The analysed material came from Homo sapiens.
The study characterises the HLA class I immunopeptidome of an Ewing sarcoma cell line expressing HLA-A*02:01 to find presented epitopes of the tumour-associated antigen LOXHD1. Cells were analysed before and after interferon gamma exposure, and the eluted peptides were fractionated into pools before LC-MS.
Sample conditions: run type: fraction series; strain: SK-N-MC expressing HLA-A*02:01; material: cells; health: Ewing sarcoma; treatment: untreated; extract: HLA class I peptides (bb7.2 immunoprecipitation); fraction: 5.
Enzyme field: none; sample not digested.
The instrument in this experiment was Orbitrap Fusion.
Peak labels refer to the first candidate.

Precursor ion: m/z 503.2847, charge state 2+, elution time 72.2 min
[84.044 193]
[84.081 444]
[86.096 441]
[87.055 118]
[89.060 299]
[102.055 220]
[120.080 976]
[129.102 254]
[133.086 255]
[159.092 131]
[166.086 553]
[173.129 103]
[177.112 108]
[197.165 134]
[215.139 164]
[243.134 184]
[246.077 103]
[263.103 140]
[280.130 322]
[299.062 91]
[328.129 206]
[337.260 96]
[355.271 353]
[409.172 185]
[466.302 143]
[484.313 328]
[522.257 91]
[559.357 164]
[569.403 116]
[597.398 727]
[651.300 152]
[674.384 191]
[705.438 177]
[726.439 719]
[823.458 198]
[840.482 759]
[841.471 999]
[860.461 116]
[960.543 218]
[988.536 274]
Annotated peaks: y1 at 166.09 | y2 at 280.13 | y3 at 409.17 | y4 at 522.26 | y5 at 651.30 | b3 at 355.27 | b4 at 484.31 | b5 at 597.40 | b6 at 726.44 | b7 at 840.48 | y2-NH3 at 263.10 | b3-H2O at 337.26 | b4-H2O at 466.30 | b7-NH3 at 823.46 | a5 at 569.40 | IE-CO internal at 215.14 | IE internal at 243.13 | Imm-E-H2O at 84.04 | Imm-K-NH3 at 84.08 | Imm-L/I at 86.10 | Imm-N at 87.06 | Imm-E at 102.06 | Imm-F at 120.08
Matches:
1. KLIEIENF (99%)
Mass error: +0.6 ppm
Share of listed intensity explained: 67%
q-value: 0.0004
Neutral mass: 1004.555 Da
Residues whose order the peaks leave open: K1-I3